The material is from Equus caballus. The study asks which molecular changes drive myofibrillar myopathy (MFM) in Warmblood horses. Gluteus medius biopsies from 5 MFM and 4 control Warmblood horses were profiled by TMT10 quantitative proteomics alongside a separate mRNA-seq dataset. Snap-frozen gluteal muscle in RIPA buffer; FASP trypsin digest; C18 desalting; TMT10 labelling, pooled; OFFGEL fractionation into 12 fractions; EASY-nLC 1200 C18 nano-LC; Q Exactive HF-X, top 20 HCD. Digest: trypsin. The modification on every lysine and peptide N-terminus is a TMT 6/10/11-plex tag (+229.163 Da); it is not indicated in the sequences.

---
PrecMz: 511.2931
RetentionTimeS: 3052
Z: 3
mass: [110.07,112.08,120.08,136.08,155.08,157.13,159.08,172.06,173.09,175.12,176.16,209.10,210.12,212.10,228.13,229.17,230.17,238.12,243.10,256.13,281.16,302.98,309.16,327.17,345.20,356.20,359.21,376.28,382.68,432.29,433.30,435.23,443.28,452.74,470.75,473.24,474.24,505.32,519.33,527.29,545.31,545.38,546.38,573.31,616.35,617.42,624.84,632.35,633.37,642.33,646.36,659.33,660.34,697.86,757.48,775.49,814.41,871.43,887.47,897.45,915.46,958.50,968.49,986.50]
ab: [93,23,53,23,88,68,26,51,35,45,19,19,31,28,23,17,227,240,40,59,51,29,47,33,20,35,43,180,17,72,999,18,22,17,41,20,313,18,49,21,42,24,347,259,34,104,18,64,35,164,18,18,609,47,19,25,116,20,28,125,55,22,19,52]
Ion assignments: 376.28 = y1 +K, 433.30 = y2 +G, 546.38 = y3 +I, 617.42 = y4 +A, 775.49 = y6 +GT, 359.21 = b1 +E, 474.24 = b2 +D, 573.31 = b3 +V, 660.34 = b4 +S, 814.41 = b6 +PG, 915.46 = b7 +T, 986.50 = b8 +A, 757.48 = y6-H2O, 642.33 = b4-H2O, 897.45 = b7-H2O, 968.49 = b8-H2O, 545.31 = a3, 632.35 = a4, 887.47 = a7, 958.50 = a8, 155.08 = int(PG), 159.08 = int(GT), 173.09 = int(TA), 238.12 = int(PGT-H2O), 256.13 = int(PGT), 327.17 = int(PGTA), 230.17 = whole tag
Call: EDVSPGTAIGK - 99%
PTMs: only the fixed ones; Calculated monoisotopic mass: 1530.8659 Da; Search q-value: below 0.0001; Species: Equus caballus; Neutral mass: 1530.857 Da; Stretches of unproven order: none